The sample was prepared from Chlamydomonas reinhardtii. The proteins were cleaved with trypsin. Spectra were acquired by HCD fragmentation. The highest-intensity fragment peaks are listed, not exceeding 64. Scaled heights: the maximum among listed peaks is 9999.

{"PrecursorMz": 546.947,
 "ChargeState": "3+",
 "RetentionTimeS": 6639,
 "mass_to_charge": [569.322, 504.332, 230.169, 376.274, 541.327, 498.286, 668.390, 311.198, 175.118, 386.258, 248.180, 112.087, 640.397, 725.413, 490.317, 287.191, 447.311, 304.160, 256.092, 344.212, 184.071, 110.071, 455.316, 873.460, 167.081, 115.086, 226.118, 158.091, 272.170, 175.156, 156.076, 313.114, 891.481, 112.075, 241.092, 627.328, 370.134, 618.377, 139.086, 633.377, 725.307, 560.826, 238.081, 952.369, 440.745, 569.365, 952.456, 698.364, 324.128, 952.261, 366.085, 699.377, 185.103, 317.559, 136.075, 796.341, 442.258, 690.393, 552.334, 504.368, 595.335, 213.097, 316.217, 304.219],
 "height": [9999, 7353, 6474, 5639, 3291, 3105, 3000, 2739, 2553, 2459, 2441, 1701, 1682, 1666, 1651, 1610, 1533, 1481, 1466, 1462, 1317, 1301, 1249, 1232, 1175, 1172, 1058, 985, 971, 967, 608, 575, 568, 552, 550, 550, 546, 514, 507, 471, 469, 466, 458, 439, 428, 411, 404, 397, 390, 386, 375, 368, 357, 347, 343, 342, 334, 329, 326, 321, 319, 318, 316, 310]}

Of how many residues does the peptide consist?
Length: 14 residues.

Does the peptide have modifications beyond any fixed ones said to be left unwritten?
Yes, specifically a TMT 6/10/11-plex tag on the N-terminus, phosphorylation on S9 and a TMT 6/10/11-plex tag on K14.

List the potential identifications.
(tmt)-GGPGAVGGS(ph)GEGAK(tmt), 99%

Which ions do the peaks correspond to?
226.118: internal-PGA; 230.169: whole tag; 287.191: b(1); 316.217: a(2); 344.212: b(2); 376.274: y(1); 447.311: y(2); 498.286: b(4); 504.332: y(3); 541.327: a(5); 569.322: b(5); 633.377: y(4); 640.397: a(6); 668.390: b(6); 690.393: y(5); 725.413: b(7); 873.460: y(8)-H3PO4

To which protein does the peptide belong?
Calponin-homology (CH) domain-containing protein (CHLRE_10g418150v5, A0A2K3D8Z6), residues 170 to 183.

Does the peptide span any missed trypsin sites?
None were missed.

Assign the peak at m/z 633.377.
Peak m/z 633.377 -> y(4): the last 4 residues (EGAK), charge 1+.

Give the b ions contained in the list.
b1, b2, b4, b5, b6 and b7.